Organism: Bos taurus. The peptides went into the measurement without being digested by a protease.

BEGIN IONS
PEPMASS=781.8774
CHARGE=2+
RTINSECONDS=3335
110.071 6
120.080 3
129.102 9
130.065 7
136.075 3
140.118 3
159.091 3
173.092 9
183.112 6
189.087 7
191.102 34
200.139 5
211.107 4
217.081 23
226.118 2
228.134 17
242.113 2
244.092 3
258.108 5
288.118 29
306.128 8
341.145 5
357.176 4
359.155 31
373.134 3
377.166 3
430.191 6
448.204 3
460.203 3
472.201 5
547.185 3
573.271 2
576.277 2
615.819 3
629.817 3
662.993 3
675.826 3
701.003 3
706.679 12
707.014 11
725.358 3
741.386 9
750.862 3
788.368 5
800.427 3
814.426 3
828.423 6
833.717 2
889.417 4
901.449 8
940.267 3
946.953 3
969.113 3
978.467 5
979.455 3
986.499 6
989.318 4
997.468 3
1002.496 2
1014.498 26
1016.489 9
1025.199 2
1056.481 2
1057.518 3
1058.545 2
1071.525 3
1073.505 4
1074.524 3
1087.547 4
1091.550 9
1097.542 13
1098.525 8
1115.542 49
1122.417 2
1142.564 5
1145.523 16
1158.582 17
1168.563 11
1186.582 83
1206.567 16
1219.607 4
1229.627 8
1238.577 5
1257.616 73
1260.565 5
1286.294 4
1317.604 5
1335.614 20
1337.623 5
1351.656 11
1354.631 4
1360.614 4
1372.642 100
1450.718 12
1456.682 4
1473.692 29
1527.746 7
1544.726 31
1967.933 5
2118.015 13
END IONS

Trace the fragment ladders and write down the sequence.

Precursor at m/z 781.8774 and 2+, hence neutral mass 1561.740 Da.

y-ion series, C-terminus onward, starting at 19.018 (water plus a proton):
y2 191.102: +172.084 = possibly A + T
y3 306.128: +115.026 = D
y4 377.166: +71.038 = A
y5 448.204: +71.038 = A
y ion 978.467: +530.263 = residues not identified by this step
y ion 1091.550: +113.083 = L/I
y ion 1206.567: +115.017 = D
y ion 1335.614: +129.047 = E
Going from the last y ion to the whole peptide (MH+): 227.13 = possibly A + R, or L/I + N, or Q + V

Reading the b ions from the N-terminus, with a proton (1.007) as the start:
b2 228.134: +227.127 = possibly A + R, or L/I + N, or Q + V
b3 357.176: +129.042 = E
b4 472.201: +115.025 = D
b6 741.386: +269.185 = possibly L/I + R
b7 828.423: +87.037 = S
b8 1014.498: +186.075 = W
b9 1115.542: +101.044 = T
b10 1186.582: +71.040 = A
b11 1257.616: +71.034 = A
b12 1372.642: +115.026 = D
b13 1473.692: +101.050 = T
Mass difference, last b ion to MH+ minus H2O: 71.04 = A

Given the precursor mass, the b ion at 741.386 and the y ion at 978.467 break bonds that are 156.10 apart: R

Result: [227.127]EDLRSWTAADTA, incomplete where a mass is shown. Leu and Ile weigh the same, so both are written L.

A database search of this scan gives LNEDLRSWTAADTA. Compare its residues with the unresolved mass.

227.127: LN, 227.127 by calculation
The peptide's calculated mass is 1561.737 Da.

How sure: confident, 99%
Fragment annotation: b_12 = 1372.64, b_10 = 1186.58, b_11 = 1257.62, b_9 = 1115.54, y_2 = 191.10, y_4-18 = 359.16, y_3-18 = 288.12, b_13 = 1473.69, b_8 = 1014.50, DT internal = 217.08, y_12 = 1335.61, b_2 = 228.13, a_10 = 1158.58, y_11 = 1206.57, b_9-18 = 1097.54, b_10-18 = 1168.56, y_2-18 = 173.09, b_6 = 741.39, y_10 = 1091.55, a_11 = 1229.63, b_9-17 = 1098.53, y_3 = 306.13, DT-28 internal = 189.09, b_7 = 828.42, y_5-18 = 430.19, a_8 = 986.50, b_4 = 472.20, y_9 = 978.47, a_2 = 200.14, AAD internal = 258.11, y_12-18 = 1317.60, b_12-18 = 1354.63, b_3 = 357.18, a_9 = 1087.55, b_2-17 = 211.11, y_4 = 377.17, y_5 = 448.20, NE internal = 244.09, b_8-17 = 997.47, y_10-17 = 1074.52, immonium W = 159.09, a_7 = 800.43